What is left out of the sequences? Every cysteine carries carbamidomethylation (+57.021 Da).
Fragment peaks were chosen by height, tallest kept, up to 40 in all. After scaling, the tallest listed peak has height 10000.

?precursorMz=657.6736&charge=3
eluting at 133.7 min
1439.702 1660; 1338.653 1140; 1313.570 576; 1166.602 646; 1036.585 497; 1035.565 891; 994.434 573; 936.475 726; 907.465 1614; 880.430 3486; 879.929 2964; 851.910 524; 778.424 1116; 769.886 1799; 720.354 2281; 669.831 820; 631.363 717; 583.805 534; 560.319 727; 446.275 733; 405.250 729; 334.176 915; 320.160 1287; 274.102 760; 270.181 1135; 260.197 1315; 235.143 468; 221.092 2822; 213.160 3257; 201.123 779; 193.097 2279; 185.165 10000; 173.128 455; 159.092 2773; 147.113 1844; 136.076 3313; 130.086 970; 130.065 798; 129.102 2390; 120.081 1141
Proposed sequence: VLGYVTGDMKEFANWLK
Reliability: 0.99
Modifications: none
Formula: C92H139N21O25S
Theoretical neutral mass: 1969.9972 Da
Backbone bonds with an ion: 14 of 16
Taxon: Mus musculus
Peaks accounted for: 147.113 [y1], 260.197 [y2], 446.275 [y3], 560.319 [y4], 778.424 [y6], 907.465 [y7], 1035.565 [y8], 1166.602 [y9], 583.805 [y9 2+], 1338.653 [y11], 669.831 [y11 2+], 1439.702 [y12], 720.354 [y12 2+], 769.886 [y13 2+], 879.929 [y15 2+], 936.475 [y16 2+], 213.160 [b2], 270.181 [b3], 129.102 [y1-H2O], 130.086 [y1-NH3], 185.165 [a2], 173.128 [int(VT-CO)], 193.097 [int(GY-CO)], 201.123 [int(VT)], 221.092 [int(GY)], 274.102 [int(TGD)], 320.160 [int(GYV)], 334.176 [int(LGY)], 120.081 [imm F], 136.076 [imm Y], 159.092 [imm W], 880.430 [y15 2+ isotope]

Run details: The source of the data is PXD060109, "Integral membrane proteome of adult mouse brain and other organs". Sample origin: Mus musculus. Protein cleavage by trypsin.